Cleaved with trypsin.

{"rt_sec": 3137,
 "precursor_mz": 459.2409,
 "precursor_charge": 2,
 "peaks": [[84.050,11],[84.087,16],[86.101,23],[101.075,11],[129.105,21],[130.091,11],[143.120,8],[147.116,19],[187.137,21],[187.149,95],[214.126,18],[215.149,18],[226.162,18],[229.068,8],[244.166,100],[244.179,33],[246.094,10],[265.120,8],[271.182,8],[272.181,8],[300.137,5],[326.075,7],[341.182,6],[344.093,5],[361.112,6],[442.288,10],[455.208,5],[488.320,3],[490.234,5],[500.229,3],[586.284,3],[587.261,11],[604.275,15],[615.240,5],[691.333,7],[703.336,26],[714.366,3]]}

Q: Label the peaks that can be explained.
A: {"y2+ +PK": 244.166, "y4+ +MD": 490.234, "y5+ +N": 604.275, "y6+ +V": 703.336, "y3-H2O+": 341.182}

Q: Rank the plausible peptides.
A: TLVNMDPK, 99%

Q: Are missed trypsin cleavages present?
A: No missed cleavages.